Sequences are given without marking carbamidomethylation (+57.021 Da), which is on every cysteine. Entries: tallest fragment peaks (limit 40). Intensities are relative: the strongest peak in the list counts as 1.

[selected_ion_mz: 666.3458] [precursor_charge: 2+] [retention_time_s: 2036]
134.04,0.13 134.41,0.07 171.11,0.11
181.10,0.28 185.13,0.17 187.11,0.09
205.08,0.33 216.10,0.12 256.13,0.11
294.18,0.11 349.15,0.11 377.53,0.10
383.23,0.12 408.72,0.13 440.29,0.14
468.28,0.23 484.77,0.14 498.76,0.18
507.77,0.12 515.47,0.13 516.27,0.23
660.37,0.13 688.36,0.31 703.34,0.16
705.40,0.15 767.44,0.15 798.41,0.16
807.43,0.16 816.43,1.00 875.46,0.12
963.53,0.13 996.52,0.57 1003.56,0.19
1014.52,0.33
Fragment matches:
y1	134.04
y2	205.08
y5	516.27
b5	468.28
b7	688.36
b8	816.43
b10	1014.52
b8-H2O	798.41
b10-H2O	996.52
a5	440.29
internal-AV	171.11
internal-LA	185.13
internal-PSA	256.13
internal-GYQ	349.15
internal-PTLA	383.23
Proposed sequence: LPSAVGYQPTLAD
Estimated confidence: 98%
Mods: none
Calculated mass: 1330.6769 Da
Precursor error: +0.1 ppm
Explained intensity: 60%
Bonds covered: 6 of 12
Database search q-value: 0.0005
Protein: ATP synthase subunit beta (atpD1, A0A0D8FYN2)
Residues the ladder does not order: L1-V5, G6-Y7, P9-T10

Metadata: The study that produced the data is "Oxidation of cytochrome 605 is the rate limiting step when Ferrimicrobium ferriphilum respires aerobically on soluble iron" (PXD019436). The sample analysed here came from Ferrimicrobium acidiphilum DSM 19497. Conditions of this sample: strain: DSM 19497; material: cells. The digest was prepared with trypsin. Setup: Orbitrap Fusion, HCD.